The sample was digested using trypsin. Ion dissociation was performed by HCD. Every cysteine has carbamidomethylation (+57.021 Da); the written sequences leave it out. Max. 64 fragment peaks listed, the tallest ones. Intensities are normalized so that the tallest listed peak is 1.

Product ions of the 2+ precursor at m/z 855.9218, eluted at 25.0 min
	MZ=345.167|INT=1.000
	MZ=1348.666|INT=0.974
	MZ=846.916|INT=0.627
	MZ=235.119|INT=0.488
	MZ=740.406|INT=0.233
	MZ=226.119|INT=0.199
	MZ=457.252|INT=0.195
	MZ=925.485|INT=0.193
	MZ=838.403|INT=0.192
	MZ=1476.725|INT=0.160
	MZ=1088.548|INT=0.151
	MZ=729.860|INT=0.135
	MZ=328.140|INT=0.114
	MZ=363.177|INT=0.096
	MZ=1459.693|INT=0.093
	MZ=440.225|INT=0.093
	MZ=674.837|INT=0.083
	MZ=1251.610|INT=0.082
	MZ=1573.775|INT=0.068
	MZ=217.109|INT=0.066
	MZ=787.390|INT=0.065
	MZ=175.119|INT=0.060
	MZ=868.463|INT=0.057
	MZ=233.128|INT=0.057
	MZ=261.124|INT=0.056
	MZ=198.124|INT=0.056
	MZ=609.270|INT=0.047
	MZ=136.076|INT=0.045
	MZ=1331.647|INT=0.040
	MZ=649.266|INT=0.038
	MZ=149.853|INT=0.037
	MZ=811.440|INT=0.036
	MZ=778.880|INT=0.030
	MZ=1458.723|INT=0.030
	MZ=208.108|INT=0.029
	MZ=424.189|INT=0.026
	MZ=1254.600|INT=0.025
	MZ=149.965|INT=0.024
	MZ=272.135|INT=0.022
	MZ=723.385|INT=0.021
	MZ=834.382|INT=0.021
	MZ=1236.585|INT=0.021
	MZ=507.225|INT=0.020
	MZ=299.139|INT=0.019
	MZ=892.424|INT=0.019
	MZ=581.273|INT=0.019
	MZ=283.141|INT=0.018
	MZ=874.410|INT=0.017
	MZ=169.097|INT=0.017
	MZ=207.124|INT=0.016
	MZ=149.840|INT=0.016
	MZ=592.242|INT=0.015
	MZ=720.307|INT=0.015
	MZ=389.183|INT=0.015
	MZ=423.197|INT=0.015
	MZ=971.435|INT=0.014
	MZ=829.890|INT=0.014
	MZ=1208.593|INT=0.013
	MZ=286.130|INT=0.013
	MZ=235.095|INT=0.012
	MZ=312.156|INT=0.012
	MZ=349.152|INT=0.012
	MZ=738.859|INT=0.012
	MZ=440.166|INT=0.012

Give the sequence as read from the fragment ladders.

The neutral mass of the precursor (m/z 855.9218, 2+) is 1709.829 Da.

y ladder (C-terminus first), start = water + proton (19.018):
y1 175.119: +156.101 = R
y 457.252: +282.133 = a stretch that the mass alone does not identify
y 740.406: +283.154 = a stretch that the mass alone does not identify
y 811.440: +71.034 = A
y 868.463: +57.023 = G
y 925.485: +57.022 = G
y 1088.548: +163.063 = Y
y 1251.610: +163.062 = Y
y 1348.666: +97.056 = P
y 1476.725: +128.059 = Q
y 1573.775: +97.050 = P
MH+ - last y ion: 137.06 = H

The b series is read from the N-terminus and starts from a proton (1.007):
b2 235.119: +234.112 = a gap that fits A + Y, or F + S, or H + P (order open)
b3 363.177: +128.058 = Q
b 971.435: +608.258 = a stretch that the mass alone does not identify
b 1254.600: +283.165 = a stretch that the mass alone does not identify

Sequence with mass gaps: HPQPYYGGA<283.165><282.133>R.

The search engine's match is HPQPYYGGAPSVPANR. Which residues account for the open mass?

PSV accounts for the 283.165 gap (calc. 283.153).
PAN accounts for the 282.133 gap (calc. 282.133).
Total: 1709.827 Da calculated, 1709.829 Da from the precursor.

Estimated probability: 99%
Ion assignments:
ion	m/z
y1	175.12
y4	457.25
y7	740.41
y8	811.44
y9	868.46
y10	925.49
y11	1088.55
y12	1251.61
y13	1348.67
y13²⁺	674.84
y14	1476.73
y14²⁺	738.86
y15	1573.78
y15²⁺	787.39
b2	235.12
b3	363.18
b9	971.44
b12	1254.60
y2-NH3	272.14
y4-NH3	440.23
y7-NH3	723.39
y13-NH3	1331.65
y14-H2O	1458.72
y14-NH3	1459.69
y14-H2O²⁺	729.86
y15-NH3²⁺	778.88
b2-H2O	217.11
b3-H2O	345.17
b12-H2O	1236.59
a2	207.12
parent-H2O²⁺	846.92
internal AP	169.10
internal PQ-CO	198.12
internal PQ	226.12
internal PY-CO	233.13
internal PY	261.12
internal PAN	283.14
internal YGGA	349.15
internal QPY	389.18
internal PYY	424.19
internal PYYGGA	609.27
imm Y	136.08